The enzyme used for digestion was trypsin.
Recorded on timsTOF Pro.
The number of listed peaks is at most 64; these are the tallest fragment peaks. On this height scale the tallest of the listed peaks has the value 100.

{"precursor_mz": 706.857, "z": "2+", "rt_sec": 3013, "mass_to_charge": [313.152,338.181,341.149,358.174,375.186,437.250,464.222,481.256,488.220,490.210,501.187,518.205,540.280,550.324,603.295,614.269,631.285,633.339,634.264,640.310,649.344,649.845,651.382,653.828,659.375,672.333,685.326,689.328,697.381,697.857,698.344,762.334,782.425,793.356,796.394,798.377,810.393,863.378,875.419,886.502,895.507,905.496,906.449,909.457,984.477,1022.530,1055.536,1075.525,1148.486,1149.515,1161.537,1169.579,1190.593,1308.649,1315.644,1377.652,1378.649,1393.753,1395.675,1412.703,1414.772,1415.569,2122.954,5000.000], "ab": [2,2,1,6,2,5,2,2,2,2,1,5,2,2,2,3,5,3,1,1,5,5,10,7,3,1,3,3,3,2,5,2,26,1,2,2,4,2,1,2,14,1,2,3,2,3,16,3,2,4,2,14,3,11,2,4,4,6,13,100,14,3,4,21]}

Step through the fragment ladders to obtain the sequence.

The precursor is at m/z 706.857, its charge is 2+, and its neutral mass is 1411.699 Da.

y series | from C-terminus | start H2O + H+ (19.018):
y2 338.181: +319.163 = a gap (could be R + Y, in either order)
y3 437.250: +99.069 = V
y4 550.324: +113.074 = L/I
y5 651.382: +101.058 = T
y6 782.425: +131.043 = M
y7 895.507: +113.082 = L/I
y8 1055.536: +160.029 = C(+57.02)
y9 1169.579: +114.043 = N
Final y -> MH+: 243.13 = a gap (could be D + K, or R + S, in either order)

b series read N-terminus first; origin at a proton (1.007):
b(n) 358.174: +357.167 = a gap (residues unknown)
b(n) 518.205: +160.031 = C(+57.02)
b(n) 631.285: +113.080 = L/I
b(n) 762.334: +131.049 = M
b(n) 863.378: +101.044 = T
b(n) 1075.525: +212.147 = a gap (could be L/I + V, in either order)
Subtract the last b ion from the whole peptide (MH+, less water): 319.17 = a gap (could be R + Y, in either order)

From these steps alone: <gap 243.13>NC[Carbamidomethyl]LMTLV<gap 319.163>. L is written for L/I.

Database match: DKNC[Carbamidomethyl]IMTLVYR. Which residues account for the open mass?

Gap 243.13 -> DK (243.122)
Gap 319.163 -> YR (319.164)
Total: 1411.695 Da calculated, 1411.699 Da from the precursor.

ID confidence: 99%
Peak annotations:
y2 +YR 338.181
y3 +V 437.250
y4 +L 550.324
y5 +T 651.382
y6 +M 782.425
y7 +I 895.507
y8 +C[Carbamidomethyl] 1055.536
y9 +N 1169.579
y10^2 +K 649.344
b3 +DKN 358.174
b4 +C[Carbamidomethyl] 518.205
b5 +I 631.285
b6 +M 762.334
b7 +T 863.378
b9 +LV 1075.525
b3-NH3 341.149
b5-NH3 614.269
a4 490.210
a5 603.295
precursor-H2O^2 697.857
precursor-NH3^2 698.344
precursor 1412.703
y10^2+i 649.845